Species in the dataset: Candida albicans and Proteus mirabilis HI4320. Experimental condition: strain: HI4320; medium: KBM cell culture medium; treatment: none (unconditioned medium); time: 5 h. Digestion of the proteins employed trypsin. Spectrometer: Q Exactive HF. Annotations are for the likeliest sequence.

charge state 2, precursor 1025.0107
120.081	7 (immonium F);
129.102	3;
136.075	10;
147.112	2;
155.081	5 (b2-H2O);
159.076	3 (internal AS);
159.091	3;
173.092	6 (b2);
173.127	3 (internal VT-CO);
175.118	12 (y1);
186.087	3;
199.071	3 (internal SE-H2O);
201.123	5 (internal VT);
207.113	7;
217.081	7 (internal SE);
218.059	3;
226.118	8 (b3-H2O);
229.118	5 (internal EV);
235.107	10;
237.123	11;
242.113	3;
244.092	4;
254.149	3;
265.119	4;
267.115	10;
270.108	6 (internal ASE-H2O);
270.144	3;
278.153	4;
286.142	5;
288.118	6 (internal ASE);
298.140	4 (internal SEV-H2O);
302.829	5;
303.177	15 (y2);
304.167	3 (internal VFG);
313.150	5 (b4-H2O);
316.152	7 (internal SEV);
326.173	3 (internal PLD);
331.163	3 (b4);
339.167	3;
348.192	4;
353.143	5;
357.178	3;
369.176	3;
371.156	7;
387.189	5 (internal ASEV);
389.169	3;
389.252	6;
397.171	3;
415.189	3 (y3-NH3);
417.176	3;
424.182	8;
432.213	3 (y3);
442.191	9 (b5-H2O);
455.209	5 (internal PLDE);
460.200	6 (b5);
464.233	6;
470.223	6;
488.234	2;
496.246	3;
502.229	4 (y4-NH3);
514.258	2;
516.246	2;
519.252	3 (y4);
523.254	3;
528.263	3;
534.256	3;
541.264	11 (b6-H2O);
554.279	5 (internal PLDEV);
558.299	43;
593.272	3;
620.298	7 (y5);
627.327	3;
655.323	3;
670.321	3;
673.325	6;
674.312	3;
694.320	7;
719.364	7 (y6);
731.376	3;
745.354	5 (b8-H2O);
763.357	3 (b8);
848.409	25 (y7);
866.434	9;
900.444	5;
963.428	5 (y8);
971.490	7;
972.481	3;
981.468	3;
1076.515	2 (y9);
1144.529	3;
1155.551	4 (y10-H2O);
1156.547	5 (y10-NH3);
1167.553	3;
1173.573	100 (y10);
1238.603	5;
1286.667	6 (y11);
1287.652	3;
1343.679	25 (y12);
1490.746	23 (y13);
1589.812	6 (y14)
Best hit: ATASEVFGIPLDEVTSEQR (near certain, 99%)
Modifications: none | Elemental formula: C88H141N23O33 | Calculated monoisotopic mass: 2048.0062 Da | Intensity explained: 58% | Cleavages seen: 16 of 18 | From protein: DNA polymerase I (polA, B4EZ66) | Precursor neutral mass: 2048.007 Da | Order not shown by the fragments: A1-T2, A3-S4
Probable second peptide in the scan: TYGC[+57.0215]GSAIASSSLVTEWMK (2+), giving y1 (147.112); b2 (265.119); y2 (278.153); y3 (464.233); y4 (593.272); y5 (694.320); y11 (1238.603)